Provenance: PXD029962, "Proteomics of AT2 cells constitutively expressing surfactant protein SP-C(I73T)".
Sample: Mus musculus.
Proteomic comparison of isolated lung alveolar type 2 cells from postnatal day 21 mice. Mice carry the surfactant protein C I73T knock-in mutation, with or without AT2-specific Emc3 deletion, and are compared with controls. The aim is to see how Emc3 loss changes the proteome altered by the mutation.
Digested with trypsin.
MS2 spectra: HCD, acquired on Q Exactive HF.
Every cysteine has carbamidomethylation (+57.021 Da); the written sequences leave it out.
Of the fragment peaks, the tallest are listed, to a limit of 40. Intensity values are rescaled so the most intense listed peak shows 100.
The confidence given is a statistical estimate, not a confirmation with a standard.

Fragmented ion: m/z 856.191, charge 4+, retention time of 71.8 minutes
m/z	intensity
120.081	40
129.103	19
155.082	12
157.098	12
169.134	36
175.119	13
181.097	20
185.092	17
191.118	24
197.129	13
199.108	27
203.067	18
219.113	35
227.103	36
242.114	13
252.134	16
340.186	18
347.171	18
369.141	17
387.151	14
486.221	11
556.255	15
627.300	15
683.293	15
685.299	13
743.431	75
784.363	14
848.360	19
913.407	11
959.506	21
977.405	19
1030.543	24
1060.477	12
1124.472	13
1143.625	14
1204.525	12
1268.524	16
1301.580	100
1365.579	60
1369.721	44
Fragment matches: 743.43: y6; 959.51: y8; 1030.54: y9; 1143.63: y10; 1369.72: y12; 203.07: b2; 387.15: b4; 486.22: b5; 129.10: y1-H2O; 369.14: b4-H2O; 242.11: SGP internal; 340.19: PEL internal; 627.30: PELATD internal
Candidate peptides:
* SDSPVPTAPTSSGPKPSTTSVAPELATDPELEKK, 60%
* none of these, 40%
Measured neutral mass: 3420.735 Da